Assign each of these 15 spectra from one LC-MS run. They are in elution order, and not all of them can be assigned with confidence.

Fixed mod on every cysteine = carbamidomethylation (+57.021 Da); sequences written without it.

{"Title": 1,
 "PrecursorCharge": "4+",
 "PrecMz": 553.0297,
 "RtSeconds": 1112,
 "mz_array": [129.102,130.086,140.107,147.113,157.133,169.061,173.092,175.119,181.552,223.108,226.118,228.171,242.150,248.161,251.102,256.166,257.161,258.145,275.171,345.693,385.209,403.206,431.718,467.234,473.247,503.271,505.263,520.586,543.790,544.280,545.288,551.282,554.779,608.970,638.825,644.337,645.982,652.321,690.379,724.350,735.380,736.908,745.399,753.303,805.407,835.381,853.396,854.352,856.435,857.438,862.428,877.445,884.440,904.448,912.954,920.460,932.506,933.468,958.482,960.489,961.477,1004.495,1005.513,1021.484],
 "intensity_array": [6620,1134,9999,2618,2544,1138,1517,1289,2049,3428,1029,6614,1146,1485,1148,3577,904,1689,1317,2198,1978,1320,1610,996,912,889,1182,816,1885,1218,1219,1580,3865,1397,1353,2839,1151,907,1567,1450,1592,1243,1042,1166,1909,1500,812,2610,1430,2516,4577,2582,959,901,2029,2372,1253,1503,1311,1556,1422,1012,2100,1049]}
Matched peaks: y(1) 147.11, y(2) 275.17, y(4) 505.26, y(6) 690.38, y(6)++ 345.69, y(7) 805.41, y(7)++ 403.21, y(8) 862.43, y(8)++ 431.72, y(9) 933.47, y(9)++ 467.23, y(10) 1004.50, y(11)++ 551.28, y(20)++ 884.44, y(21)++ 912.95, y(21)+++ 608.97, b(2) 256.17, b(3) 385.21, b(13)++ 554.78, b(15)++ 638.83, y(1)-H2O 129.10, y(1)-NH3 130.09, y(2)-H2O 257.16, y(2)-NH3 258.15, a(1) 157.13, a(2) 228.17, PGA internal 226.12
Best hit: K[+56.0262]AEGGGGGGRPGAPAAGDGKTEQK
Probability correct: 0.85

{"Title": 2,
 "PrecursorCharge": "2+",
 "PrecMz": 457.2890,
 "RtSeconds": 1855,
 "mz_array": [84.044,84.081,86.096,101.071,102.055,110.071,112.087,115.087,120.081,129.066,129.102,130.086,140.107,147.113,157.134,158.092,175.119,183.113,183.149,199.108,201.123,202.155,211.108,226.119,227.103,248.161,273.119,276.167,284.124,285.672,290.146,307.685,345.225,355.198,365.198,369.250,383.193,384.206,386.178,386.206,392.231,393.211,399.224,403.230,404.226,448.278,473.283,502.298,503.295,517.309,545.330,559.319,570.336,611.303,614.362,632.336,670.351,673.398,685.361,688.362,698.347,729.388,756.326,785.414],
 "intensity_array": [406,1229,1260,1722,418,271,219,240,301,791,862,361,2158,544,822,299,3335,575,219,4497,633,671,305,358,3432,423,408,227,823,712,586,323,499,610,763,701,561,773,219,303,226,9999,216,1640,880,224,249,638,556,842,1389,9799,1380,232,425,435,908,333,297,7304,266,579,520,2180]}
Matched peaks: y(1) 147.11, y(2) 248.16, y(4) 448.28, y(5) 545.33, b(2) 369.25, y(1)-H2O 129.10, y(1)-NH3 130.09, a(1) 157.13, imm K-NH3 84.08
Best hit: K[+56.0262]K[+56.0262]PTVTK
Probability correct: 0.40

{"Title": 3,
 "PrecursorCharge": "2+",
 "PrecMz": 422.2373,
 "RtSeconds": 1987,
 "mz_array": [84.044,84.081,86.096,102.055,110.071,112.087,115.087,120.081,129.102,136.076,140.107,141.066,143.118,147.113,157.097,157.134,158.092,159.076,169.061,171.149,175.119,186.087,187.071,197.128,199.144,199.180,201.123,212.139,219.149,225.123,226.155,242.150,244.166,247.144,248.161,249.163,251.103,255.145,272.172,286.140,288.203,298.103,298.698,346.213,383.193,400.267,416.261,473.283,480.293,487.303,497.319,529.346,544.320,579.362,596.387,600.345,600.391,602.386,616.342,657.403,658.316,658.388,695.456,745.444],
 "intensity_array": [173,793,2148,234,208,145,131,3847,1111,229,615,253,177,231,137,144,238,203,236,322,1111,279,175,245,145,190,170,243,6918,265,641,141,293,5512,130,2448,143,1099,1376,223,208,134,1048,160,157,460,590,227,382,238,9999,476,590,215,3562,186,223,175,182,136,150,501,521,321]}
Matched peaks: y(1) 175.12, y(2) 288.20, y(3) 416.26, y(4) 529.35, y(5) 658.39, b(2) 186.09, b(2)-NH3 169.06, b(3)-NH3 298.10, a(2) 158.09, imm E-H2O 84.04, imm L/I 86.10, imm E 102.06, imm R-NH3 112.09
Best hit: ANELQLR
Probability correct: 0.80

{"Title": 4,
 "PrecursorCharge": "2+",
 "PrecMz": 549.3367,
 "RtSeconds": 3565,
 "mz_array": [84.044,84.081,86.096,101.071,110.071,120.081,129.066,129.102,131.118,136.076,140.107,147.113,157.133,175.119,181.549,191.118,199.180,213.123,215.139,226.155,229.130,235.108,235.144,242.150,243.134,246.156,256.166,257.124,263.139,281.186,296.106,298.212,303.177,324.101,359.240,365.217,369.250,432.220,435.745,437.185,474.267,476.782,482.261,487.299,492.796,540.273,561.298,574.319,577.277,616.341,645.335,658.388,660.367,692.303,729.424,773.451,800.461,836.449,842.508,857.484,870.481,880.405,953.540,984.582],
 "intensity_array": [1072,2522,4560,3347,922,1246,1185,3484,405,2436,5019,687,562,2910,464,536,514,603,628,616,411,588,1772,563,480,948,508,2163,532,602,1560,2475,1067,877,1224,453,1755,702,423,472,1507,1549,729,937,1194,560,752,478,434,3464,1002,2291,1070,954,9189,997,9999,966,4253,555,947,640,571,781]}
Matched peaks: y(1) 175.12, y(3) 432.22, y(5) 616.34, y(6) 729.42, y(6)++ 365.22, y(7) 800.46, b(2) 298.21, b(3) 369.25, b(2)-NH3 281.19, a(1) 157.13, ALA internal 256.17, imm E-H2O 84.04, imm L/I 86.10, imm Q 101.07
Best hit: K[+56.0262]LALALQER
Probability correct: 0.80

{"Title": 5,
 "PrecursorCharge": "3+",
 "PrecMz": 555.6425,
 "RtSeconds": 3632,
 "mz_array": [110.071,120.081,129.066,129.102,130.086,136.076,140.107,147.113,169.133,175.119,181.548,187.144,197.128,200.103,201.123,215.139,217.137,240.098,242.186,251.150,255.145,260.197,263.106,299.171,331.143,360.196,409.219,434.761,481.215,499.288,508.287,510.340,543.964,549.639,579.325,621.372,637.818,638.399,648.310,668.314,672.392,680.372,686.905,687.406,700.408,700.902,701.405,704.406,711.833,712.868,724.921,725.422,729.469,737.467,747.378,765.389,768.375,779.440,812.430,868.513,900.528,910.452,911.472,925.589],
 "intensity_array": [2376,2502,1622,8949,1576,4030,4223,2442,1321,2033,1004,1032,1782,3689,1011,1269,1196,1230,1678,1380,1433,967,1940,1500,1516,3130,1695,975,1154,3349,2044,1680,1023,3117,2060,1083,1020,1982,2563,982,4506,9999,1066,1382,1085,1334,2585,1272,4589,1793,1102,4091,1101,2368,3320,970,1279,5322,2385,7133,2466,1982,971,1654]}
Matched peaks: y(1) 147.11, y(2) 260.20, y(3)++ 187.14, y(4) 510.34, y(5) 638.40, y(6) 737.47, y(7) 900.53, y(11)++ 704.41, b(6) 765.39, y(1)-H2O 129.10, y(1)-NH3 130.09, y(2)-H2O 242.19, y(5)-NH3 621.37, b(2)-H2O 240.10, b(5)-H2O 648.31, b(6)-H2O 747.38, b(10)-H2O++ 637.82, precursor-H2O+++ 549.64, SHK[+56.0262] internal 409.22, SHK[+56.0262]V internal 508.29, imm H 110.07, imm Y 136.08
Best hit: EQSHK[+56.0262]VYVQHLLK
Probability correct: 0.85

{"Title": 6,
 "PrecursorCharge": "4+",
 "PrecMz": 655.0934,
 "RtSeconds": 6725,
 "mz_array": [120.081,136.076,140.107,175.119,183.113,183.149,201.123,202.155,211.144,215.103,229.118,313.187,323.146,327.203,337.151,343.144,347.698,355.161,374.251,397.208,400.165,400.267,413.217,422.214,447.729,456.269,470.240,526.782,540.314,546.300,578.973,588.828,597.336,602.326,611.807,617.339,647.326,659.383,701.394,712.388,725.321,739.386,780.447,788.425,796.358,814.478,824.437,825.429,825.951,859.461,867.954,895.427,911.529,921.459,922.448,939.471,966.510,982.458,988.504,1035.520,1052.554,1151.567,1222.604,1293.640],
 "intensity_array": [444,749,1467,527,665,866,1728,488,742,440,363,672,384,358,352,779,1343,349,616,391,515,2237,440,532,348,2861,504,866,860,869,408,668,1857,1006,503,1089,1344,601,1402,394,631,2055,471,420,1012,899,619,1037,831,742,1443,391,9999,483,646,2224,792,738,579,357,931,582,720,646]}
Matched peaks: y(1) 175.12, y(7) 780.45, y(9) 966.51, y(11)++ 588.83, y(12)++ 617.34, b(3) 323.15, b(4) 422.21, b(16)++ 825.43, imm F 120.08
Best hit: GQHVPGSPFQFTVGPLGEGGAHK[+56.0262]VR picked at isotope +2
Probability correct: 0.40

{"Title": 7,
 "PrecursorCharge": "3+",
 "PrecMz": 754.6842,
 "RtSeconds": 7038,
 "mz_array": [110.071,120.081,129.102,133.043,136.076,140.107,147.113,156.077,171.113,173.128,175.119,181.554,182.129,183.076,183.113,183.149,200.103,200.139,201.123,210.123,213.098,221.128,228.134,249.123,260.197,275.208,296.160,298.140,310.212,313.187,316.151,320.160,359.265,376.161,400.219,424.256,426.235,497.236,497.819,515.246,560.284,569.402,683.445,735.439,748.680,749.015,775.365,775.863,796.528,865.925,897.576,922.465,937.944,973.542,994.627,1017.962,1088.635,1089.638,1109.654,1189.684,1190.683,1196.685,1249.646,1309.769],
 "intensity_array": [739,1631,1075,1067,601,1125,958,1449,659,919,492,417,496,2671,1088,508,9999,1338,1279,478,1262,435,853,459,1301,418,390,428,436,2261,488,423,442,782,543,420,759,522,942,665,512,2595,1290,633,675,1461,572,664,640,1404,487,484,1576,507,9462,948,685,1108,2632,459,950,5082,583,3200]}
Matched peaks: y(1) 156.08, y(2) 213.10, y(3) 376.16, y(4) 560.28, y(11)++ 775.37, y(14)++ 937.94, y(15)++ 1017.96, b(2) 228.13, b(2)-H2O 210.12, a(2) 200.14, precursor-H2O+++ 748.68, precursor-NH3+++ 749.02, imm H 110.07, imm F 120.08, imm C(cam) 133.04, imm Y 136.08, y(11)++ isotope 775.86
Best hit: QVCPLDNREWEFQK[+56.0262]YGH
Probability correct: 0.40

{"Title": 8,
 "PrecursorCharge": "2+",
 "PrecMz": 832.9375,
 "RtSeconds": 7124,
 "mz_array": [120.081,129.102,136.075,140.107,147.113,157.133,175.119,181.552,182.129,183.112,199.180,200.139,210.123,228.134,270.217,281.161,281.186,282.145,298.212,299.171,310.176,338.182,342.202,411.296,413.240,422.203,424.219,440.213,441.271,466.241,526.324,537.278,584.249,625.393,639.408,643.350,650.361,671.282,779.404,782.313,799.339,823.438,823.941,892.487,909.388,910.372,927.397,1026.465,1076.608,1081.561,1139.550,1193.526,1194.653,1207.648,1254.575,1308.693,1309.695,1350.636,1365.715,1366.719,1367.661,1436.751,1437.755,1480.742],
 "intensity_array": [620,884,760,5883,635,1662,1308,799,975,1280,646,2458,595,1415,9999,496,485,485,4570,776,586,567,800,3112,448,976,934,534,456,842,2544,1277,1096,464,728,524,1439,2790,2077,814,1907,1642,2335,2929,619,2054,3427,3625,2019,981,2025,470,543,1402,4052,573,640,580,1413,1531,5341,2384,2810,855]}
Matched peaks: y(1) 147.11, y(2) 310.18, y(3) 424.22, y(4) 584.25, y(5) 671.28, y(6) 799.34, y(7) 927.40, y(8) 1026.47, y(9) 1139.55, y(10) 1254.58, y(11) 1367.66, y(12) 1480.74, b(2) 298.21, b(3) 411.30, b(4) 526.32, b(5) 639.41, y(1)-H2O 129.10, y(6)-NH3 782.31, y(7)-H2O 909.39, y(7)-NH3 910.37, y(11)-NH3 1350.64, b(2)-NH3 281.19, a(1) 157.13, a(2) 270.22, VQ-CO internal 200.14, VQ internal 228.13, LLD internal 342.20, LDLV internal 441.27, imm Y 136.08
Best hit: K[+56.0262]LLDLVQQSCNYK
Probability correct: 0.90

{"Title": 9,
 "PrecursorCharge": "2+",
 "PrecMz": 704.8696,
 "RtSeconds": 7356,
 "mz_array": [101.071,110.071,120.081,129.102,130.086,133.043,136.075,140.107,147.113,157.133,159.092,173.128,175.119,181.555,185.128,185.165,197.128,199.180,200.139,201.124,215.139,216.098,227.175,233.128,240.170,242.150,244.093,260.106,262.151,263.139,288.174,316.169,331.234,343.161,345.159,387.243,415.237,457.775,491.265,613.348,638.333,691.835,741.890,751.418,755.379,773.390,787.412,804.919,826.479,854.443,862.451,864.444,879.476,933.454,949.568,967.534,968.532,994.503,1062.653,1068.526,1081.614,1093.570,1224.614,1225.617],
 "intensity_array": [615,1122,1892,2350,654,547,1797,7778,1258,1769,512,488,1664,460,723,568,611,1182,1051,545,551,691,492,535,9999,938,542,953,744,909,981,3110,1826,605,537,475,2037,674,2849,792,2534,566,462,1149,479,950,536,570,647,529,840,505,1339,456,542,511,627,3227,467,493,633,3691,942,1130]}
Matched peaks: y(1) 147.11, y(2) 331.23, y(3) 491.27, y(4) 638.33, y(5) 751.42, y(6) 879.48, y(7) 994.50, y(8) 1093.57, y(9) 1224.61, b(2) 316.17, b(3) 415.24, y(1)-H2O 129.10, y(1)-NH3 130.09, y(6)-NH3 862.45, a(1) 157.13, a(2) 288.17, a(3) 387.24, VDQ internal 343.16, imm Q 101.07, imm F 120.08, imm C(cam) 133.04, y(9) isotope 1225.62
Best hit: K[+56.0262]MVDQLFCK[+56.0262]K
Probability correct: 0.85
Other contenders: [+56.0262]-KMVDQLFCK[+56.0262]K, 0.05
These differ only in where the modification sits.

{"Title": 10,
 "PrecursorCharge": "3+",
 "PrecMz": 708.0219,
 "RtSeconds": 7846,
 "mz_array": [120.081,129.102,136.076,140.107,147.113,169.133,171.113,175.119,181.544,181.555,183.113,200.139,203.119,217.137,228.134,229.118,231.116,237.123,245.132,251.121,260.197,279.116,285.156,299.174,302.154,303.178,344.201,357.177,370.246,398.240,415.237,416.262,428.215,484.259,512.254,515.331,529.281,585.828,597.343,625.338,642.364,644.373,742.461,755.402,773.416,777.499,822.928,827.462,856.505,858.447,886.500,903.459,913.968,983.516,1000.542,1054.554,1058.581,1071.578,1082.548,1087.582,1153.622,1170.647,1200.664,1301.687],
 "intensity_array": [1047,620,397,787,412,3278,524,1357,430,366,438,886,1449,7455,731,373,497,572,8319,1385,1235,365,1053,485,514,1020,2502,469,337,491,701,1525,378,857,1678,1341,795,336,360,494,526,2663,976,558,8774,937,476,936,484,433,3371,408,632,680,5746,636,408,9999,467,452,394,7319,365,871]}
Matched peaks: y(1) 147.11, y(2) 260.20, y(7) 903.46, y(8) 1087.58, y(9) 1200.66, y(13)++ 822.93, y(14)++ 858.45, b(2) 279.12, y(1)-H2O 129.10, y(15)-NH3++ 913.97, a(2) 251.12, imm F 120.08, imm Y 136.08
Best hit: FMQASEDLLK[+56.0262]EHYVDLK
Probability correct: 0.40

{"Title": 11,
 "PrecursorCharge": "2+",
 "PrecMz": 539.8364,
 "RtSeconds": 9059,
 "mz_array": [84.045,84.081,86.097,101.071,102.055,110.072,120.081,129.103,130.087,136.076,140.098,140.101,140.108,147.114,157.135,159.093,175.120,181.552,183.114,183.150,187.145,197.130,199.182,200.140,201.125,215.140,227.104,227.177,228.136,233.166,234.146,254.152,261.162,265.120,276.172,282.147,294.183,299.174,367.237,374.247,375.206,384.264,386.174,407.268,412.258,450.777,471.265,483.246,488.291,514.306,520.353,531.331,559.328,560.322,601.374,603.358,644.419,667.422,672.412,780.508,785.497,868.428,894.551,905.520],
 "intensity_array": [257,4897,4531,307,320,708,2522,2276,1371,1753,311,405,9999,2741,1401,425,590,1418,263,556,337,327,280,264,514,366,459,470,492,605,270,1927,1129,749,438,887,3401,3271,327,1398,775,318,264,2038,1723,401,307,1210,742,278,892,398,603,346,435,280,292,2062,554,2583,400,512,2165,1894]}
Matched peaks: y(1) 147.11, y(2) 294.18, y(3) 407.27, y(4) 520.35, y(5) 667.42, y(6) 780.51, y(7) 894.55, b(2) 299.17, b(3) 412.26, b(4) 559.33, b(5) 672.41, b(6) 785.50, y(1)-H2O 129.10, y(1)-NH3 130.09, y(2)-H2O 276.17, b(2)-NH3 282.15, a(1) 157.14, a(3) 384.26, a(5) 644.42, precursor-NH3++ 531.33, LL-CO internal 199.18, NI-CO internal 200.14, LL internal 227.18, NI internal 228.14, IF-CO internal 233.17, IF internal 261.16, IFL internal 374.25, NIF internal 375.21, NIFL internal 488.29, imm K-NH3 84.08, imm L/I 86.10, imm F 120.08
Best hit: K[+56.0262]NIFLLFK
Probability correct: 0.85

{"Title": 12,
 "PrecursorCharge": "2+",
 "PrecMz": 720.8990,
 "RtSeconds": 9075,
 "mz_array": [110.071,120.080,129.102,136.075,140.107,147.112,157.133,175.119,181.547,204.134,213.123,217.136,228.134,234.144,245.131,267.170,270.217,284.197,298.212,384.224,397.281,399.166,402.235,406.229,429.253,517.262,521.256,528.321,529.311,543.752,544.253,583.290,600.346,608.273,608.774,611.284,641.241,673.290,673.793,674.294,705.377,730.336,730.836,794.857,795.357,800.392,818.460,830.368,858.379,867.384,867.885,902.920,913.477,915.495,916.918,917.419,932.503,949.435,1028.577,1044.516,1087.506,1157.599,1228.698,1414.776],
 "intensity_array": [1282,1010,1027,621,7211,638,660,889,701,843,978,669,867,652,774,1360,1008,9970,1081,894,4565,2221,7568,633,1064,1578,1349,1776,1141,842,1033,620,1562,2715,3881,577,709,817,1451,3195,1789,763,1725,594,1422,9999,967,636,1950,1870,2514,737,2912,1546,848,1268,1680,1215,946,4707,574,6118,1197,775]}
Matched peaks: y(1) 147.11, y(2) 204.13, y(4) 402.24, y(5) 517.26, y(7) 800.39, y(8) 913.48, y(9) 1044.52, y(10) 1157.60, b(2) 284.20, b(3) 397.28, b(4) 528.32, y(1)-H2O 129.10, y(4)-H2O 384.22, b(2)-NH3 267.17, IM-CO internal 217.14, IM internal 245.13, K[+56.0262]I-CO internal 270.22, K[+56.0262]I internal 298.21, PWD internal 399.17, K[+56.0262]IM internal 429.25
Best hit: VK[+56.0262]IMLPWDPTGK
Probability correct: 0.90

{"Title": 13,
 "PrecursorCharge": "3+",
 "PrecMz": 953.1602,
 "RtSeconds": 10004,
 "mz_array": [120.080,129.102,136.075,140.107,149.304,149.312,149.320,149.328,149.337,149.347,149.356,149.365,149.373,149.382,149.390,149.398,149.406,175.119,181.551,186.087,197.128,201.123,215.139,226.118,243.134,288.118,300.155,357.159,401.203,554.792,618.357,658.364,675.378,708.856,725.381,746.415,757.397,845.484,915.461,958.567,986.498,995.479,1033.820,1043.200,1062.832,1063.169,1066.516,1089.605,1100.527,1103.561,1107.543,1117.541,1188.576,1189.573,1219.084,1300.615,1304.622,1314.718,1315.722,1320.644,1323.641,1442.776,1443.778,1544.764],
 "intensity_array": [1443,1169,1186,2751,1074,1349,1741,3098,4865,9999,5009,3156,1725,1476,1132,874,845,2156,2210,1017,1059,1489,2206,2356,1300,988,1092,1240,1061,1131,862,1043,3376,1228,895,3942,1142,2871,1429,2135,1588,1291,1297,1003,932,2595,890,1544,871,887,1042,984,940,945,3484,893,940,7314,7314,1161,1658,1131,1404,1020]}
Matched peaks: y(1) 175.12, y(6) 618.36, y(7) 675.38, y(8) 746.42, y(9) 845.48, y(10) 958.57, y(11) 1089.61, y(13) 1314.72, y(14) 1442.78, b(7) 915.46, b(8) 986.50, b(9) 1117.54, b(10) 1188.58, a(2) 201.12, PQM internal 357.16, b(10) isotope 1189.57, y(13) isotope 1315.72, y(14) isotope 1443.78
Best hit: DLDKCK[+56.0262]VAMANIQPQMLVAGATSIAR
Probability correct: 0.50
Other contenders: DLDK[+56.0262]CKVAMANIQPQMLVAGATSIAR, 0.35
These differ only in where the modification sits.

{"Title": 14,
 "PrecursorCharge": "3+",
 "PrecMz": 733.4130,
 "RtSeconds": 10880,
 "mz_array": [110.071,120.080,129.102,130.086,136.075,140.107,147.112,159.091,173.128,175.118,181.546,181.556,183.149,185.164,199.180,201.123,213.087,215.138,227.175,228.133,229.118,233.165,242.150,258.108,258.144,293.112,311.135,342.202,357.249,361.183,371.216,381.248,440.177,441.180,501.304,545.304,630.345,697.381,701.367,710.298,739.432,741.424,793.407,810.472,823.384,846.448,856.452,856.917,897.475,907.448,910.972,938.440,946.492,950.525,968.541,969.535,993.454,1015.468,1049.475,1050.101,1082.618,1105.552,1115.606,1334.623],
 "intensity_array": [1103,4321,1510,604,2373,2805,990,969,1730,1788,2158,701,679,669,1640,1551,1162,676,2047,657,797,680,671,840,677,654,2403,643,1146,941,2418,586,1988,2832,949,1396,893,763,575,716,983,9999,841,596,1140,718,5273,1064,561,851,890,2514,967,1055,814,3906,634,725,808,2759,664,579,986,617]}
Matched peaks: y(1) 175.12, y(3) 361.18, y(4) 545.30, y(6) 741.42, y(6)++ 371.22, y(7) 856.45, y(8) 969.54, y(9) 1082.62, b(2) 227.18, b(7) 739.43, b(8) 810.47, b(10) 968.54, b(11) 1115.61, b(10)-H2O 950.53, a(2) 199.18, LD-CO internal 201.12, DP internal 213.09, LD internal 229.12, K[+56.0262]G internal 242.15, LLD internal 342.20, PVK[+56.0262] internal 381.25, imm F 120.08
Best hit: LLLEAQAATGFLLDPVK[+56.0262]GER picked at isotope +1
Probability correct: 0.90

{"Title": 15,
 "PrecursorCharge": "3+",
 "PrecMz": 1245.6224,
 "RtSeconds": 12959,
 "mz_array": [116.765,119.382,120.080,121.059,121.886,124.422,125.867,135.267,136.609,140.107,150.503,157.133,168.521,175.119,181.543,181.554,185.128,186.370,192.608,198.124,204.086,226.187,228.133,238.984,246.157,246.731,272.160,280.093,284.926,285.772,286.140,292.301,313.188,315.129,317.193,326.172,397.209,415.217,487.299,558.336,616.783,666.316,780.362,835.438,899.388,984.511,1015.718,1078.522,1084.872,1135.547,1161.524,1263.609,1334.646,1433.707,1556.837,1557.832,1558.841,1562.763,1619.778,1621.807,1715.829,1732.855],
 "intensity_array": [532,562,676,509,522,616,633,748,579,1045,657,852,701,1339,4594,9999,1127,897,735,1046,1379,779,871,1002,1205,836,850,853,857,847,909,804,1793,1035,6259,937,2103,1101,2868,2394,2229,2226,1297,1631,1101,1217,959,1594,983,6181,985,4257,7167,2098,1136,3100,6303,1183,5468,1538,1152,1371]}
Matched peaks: y(1) 175.12, y(2) 246.16, y(3) 317.19, y(5) 487.30, y(6) 558.34, y(8) 835.44, y(10) 1078.52, y(11) 1135.55, y(12) 1263.61, y(13) 1334.65, y(14) 1433.71, y(15) 1562.76, y(16) 1619.78, y(17) 1732.86, b(10) 1161.52, b(11)++ 616.78, b(12)++ 666.32, y(17)-NH3 1715.83, b(15)-NH3++ 780.36, AI-CO internal 157.13, AI internal 185.13, SAI internal 272.16, DLG internal 286.14, IAQ internal 313.19
Best hit: CTQDLGNSTK[+56.0262]AVSSAIAQLLGEVAQGNENYAGIAAR picked at isotope +1
Probability correct: 0.40

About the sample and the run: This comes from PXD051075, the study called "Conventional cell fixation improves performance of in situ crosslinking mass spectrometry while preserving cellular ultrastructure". The study's record names Escherichia coli and Homo sapiens. The digestion used trypsin. The spectra come from Orbitrap Eclipse, and fragmentation was by HCD.